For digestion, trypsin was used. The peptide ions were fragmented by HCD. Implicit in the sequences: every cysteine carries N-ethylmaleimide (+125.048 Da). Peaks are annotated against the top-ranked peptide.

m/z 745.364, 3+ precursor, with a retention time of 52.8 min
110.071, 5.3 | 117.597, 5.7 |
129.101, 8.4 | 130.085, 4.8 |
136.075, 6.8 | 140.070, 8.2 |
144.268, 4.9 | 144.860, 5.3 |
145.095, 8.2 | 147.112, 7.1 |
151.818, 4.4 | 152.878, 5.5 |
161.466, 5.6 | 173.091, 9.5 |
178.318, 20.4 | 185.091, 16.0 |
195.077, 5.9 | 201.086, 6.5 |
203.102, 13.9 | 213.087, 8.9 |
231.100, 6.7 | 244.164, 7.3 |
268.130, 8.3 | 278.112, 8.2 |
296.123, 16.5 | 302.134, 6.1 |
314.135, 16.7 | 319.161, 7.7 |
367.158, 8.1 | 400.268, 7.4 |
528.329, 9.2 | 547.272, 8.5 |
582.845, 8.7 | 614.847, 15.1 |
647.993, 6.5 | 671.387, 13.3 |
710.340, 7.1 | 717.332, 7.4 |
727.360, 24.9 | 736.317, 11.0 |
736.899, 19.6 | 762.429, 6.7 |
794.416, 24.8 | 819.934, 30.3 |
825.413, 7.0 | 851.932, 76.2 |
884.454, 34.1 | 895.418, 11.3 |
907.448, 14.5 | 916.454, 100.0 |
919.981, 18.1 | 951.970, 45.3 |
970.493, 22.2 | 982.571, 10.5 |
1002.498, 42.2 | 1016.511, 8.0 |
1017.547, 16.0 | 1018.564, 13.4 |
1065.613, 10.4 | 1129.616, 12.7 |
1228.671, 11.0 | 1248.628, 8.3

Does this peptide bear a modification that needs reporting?
Yes, oxidation on M11.

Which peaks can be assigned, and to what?
m/z 147.112: y1
m/z 244.164: y2
m/z 400.268: y3
m/z 528.329: y4
m/z 982.571: y8
m/z 1129.616: y9
m/z 1228.671: y10
m/z 614.847: y10 2+
m/z 671.387: y11 2+
m/z 736.899: y12 2+
m/z 794.416: y13 2+
m/z 851.932: y14 2+
m/z 916.454: y15 2+
m/z 951.970: y16 2+
m/z 1002.498: y17 2+
m/z 231.100: b2
m/z 129.101: y1-H2O
m/z 130.085: y1-NH3
m/z 1065.613: y9-CH4SO
m/z 582.845: y10-CH4SO 2+
m/z 819.934: y14-CH4SO 2+
m/z 884.454: y15-CH4SO 2+
m/z 907.448: y15-H2O 2+
m/z 970.493: y17-CH4SO 2+
m/z 213.087: b2-H2O
m/z 314.135: b3-H2O
m/z 203.102: a2
m/z 145.095: internal TA-CO
m/z 173.091: internal TA
m/z 201.086: internal AE
m/z 302.134: internal TAE

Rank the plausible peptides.
ETTAEDDMLVM(+15.99)QNLVQRPK [99%]

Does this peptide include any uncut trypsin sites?
None present.

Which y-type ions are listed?
y1, y2, y3, y4, y8, y9, y10, y11, y12, y13, y14, y15, y16 and y17.

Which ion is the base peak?
m/z 916.454 is assigned as y15 2+, that is, the last 15 residues (EDDMLVMQNLVQRPK), charge 2+.